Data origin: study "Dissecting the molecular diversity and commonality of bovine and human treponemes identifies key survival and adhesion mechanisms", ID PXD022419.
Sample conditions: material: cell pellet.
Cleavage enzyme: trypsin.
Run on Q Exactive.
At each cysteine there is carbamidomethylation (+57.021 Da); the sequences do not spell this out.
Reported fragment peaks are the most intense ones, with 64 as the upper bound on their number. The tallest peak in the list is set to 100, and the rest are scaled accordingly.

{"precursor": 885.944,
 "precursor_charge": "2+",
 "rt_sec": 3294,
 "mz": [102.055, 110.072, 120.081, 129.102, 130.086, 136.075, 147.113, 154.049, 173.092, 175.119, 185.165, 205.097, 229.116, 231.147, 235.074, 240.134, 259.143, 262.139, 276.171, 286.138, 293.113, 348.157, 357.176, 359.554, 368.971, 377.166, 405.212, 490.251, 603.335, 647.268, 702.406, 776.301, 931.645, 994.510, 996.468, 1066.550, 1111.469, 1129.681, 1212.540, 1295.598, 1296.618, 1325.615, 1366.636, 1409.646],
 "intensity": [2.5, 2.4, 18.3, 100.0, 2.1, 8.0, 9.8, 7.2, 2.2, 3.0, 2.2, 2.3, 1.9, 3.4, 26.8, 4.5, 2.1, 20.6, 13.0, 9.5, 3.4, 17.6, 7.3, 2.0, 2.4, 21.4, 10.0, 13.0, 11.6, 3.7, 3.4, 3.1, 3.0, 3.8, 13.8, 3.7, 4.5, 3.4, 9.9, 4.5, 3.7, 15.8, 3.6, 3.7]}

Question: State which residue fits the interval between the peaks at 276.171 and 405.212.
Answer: They sit 129.041 apart, and that matches glutamate (E) (residue mass 129.043).

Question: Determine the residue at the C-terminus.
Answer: That is lysine (K).

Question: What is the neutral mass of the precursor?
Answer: It is 1769.873 Da, since (m/z − 1.00728) × 2 gives that value.

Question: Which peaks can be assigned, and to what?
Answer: y1 = 147.113 | y2 = 262.139 | y3 = 377.166 | y4 = 490.251 | y5 = 603.335 | y6 = 702.406 | y8 = 994.510 | b2 = 276.171 | b3 = 405.212 | y1-H2O = 129.102 | y1-NH3 = 130.086 | b2-NH3 = 259.143 | Imm-E = 102.055 | Imm-F = 120.081 | Imm-Y = 136.075

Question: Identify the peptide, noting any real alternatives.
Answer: FKEATEAYEVLIDDK, 0.99

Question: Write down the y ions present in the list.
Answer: y1, y2, y3, y4, y5, y6 and y8.

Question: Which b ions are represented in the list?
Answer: b2 and b3.

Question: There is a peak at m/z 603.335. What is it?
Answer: The peak at m/z 603.335 is assigned to y5, which represents the last 5 residues (LIDDK), charge 1+.